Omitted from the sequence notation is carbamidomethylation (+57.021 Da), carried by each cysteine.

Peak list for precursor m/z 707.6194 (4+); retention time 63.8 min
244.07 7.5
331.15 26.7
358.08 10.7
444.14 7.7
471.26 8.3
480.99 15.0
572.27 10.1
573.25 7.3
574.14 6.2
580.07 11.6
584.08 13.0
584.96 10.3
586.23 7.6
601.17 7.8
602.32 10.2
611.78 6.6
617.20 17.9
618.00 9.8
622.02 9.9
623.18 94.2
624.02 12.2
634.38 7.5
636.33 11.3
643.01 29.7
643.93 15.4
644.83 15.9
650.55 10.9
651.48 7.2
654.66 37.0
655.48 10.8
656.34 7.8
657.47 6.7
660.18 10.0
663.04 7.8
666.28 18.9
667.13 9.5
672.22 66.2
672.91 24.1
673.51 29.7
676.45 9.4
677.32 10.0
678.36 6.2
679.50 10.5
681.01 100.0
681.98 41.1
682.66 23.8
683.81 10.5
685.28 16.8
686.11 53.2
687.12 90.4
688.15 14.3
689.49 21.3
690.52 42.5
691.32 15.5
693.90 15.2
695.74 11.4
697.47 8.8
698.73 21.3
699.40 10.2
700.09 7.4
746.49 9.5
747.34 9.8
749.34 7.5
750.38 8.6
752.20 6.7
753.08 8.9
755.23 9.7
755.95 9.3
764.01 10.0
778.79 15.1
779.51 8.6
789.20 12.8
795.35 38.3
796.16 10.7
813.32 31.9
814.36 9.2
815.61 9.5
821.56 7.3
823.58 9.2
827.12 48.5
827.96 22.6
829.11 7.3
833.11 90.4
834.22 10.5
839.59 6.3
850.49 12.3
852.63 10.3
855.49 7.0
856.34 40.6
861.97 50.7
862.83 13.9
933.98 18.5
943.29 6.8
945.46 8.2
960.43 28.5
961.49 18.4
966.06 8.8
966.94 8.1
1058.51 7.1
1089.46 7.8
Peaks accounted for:
244.07  y2
331.15  y3
358.08  a3
444.14  y4
572.27  y5
623.18  b16^3
643.01  b11^2
672.22  b17^3
685.28  y6
755.23  b13^2
795.35  b20^3 or y7-H2O
813.32  y7
814.36  y7 M+1
833.11  b21^3
861.97  b22^3
933.98  b16^2
960.43  y8
961.49  y8 M+1
1058.51  y18-H2O^2
1089.46  y9
Assignment: FTHLGHILTYTPQNNEFQLQLSPK with an M+1 precursor (0.85) / something unlisted (0.15)
Formula: C130H196N34O37
Calculated monoisotopic mass: 2825.4501 Da

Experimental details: The protease here was trypsin. MS/MS fragmentation: CID. Fragment m/z values are accurate only to about 0.5.